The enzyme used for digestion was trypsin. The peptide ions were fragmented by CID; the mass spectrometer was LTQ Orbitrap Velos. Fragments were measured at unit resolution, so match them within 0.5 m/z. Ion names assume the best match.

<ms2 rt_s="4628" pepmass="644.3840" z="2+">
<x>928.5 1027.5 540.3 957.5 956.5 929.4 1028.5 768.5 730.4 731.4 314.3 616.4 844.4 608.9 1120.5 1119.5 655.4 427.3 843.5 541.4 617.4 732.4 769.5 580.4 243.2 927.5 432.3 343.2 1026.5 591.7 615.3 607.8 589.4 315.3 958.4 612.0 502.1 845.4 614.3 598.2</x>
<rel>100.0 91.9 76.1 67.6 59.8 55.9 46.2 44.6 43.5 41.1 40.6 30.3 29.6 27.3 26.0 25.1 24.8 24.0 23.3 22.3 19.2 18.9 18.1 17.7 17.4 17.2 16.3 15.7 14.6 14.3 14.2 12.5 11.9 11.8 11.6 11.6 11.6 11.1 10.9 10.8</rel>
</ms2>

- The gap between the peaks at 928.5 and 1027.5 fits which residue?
  The gap equals 99.0 and corresponds to valine (V), which has a residue mass of 99.1.

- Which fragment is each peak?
  y(2)+ 314.3; y(3)+ 427.3; y(4)+ 540.3; y(5)+ 655.4; y(6)+ 768.5; y(7)+ 928.5; y(8)+ 1027.5; y(9)++ 580.4; b(2)-H2O+ 243.2; b(3)-NH3+ 343.2; b(4)-H2O+ 502.1; b(5)-H2O+ 615.3; b(6)-H2O+ 730.4; b(7)-H2O+ 843.5; b(7)-NH3+ 844.4; b(8)-H2O+ 956.5; b(8)-NH3+ 957.5; b(9)-H2O+ 1119.5; b(9)-NH3+ 1120.5; y(4)+ isotope 541.4; y(6)+ isotope 769.5; b(7)-NH3+ isotope 845.4; y(7)+ isotope 929.4; b(8)-NH3+ isotope 958.4; y(8)+ isotope 1028.5

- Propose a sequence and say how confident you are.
  QK[Label:2H(4)]VC[Carbamidomethyl]LDIIYK[Label:2H(4)]
Confidence: secure, 99%

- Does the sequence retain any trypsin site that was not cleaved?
  No site was missed.